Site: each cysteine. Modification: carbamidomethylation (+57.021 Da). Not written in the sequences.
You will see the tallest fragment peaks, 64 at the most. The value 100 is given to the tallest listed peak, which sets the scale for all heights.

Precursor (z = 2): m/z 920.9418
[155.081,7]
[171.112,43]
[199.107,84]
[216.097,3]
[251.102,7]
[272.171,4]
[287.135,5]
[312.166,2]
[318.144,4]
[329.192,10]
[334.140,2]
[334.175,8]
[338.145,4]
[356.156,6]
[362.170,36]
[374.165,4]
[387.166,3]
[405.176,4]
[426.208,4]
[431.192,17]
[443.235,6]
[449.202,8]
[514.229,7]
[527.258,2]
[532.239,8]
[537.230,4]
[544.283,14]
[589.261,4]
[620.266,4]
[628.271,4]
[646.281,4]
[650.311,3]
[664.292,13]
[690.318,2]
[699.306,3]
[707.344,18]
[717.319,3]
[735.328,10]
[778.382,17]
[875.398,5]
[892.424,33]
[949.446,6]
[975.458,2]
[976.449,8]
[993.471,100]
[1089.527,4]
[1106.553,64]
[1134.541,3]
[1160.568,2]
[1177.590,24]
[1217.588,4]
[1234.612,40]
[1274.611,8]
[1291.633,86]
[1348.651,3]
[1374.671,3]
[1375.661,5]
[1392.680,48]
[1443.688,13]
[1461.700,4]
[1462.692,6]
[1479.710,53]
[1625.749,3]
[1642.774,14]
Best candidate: (+26)-TAYSTGGAITNAYTNGPR
Conf.: fairly high
Modifications: an acetaldehyde adduct on the N-terminus
Share of listed intensity explained: 92%
Bonds covered: 15 of 17
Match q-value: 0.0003
Precursor neutral mass: 1839.869 Da
Fragment matches:
| m/z | ion |
|---|---|
| 155.081 | internal-GP |
| 171.112 | a2 |
| 199.107 | b2 |
| 216.097 | internal-TN |
| 251.102 | internal-YS |
| 272.171 | y2 |
| 287.135 | internal-TNA |
| 312.166 | y3-NH3 |
| 329.192 | y3 |
| 334.175 | a3 |
| 362.170 | b3 |
| 426.208 | y4-NH3 |
| 431.192 | b4-H2O |
| 443.235 | y4 |
| 449.202 | b4 |
| 527.258 | y5-NH3 |
| 532.239 | b5-H2O |
| 544.283 | y5 |
| 589.261 | b6-H2O |
| 646.281 | b7-H2O |
| 664.292 | b7 |
| 690.318 | y6-NH3 |
| 707.344 | y6 |
| 717.319 | b8-H2O |
| 735.328 | b8 |
| 778.382 | y7 |
| 875.398 | y8-NH3 |
| 892.424 | y8 |
| 975.458 | y9-H2O |
| 976.449 | y9-NH3 |
| 993.471 | y9 |
| 1089.527 | y10-NH3 |
| 1106.553 | y10 |
| 1134.541 | b12 |
| 1160.568 | y11-NH3 |
| 1177.590 | y11 |
| 1217.588 | y12-NH3 |
| 1234.612 | y12 |
| 1274.611 | y13-NH3 |
| 1291.633 | y13 |
| 1374.671 | y14-H2O |
| 1375.661 | y14-NH3 |
| 1392.680 | y14 |
| 1461.700 | y15-H2O |
| 1462.692 | y15-NH3 |
| 1479.710 | y15 |
| 1625.749 | y16-NH3 |
| 1642.774 | y16 |

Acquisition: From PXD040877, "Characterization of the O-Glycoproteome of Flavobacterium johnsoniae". The biological material was derived from Flavobacterium johnsoniae UW101. Experimental condition: strain: UW101; extract: SDS-PAGE gel bands, trypsin digest. Proteolysis was carried out with trypsin. Acquisition was done on Orbitrap Fusion Lumos.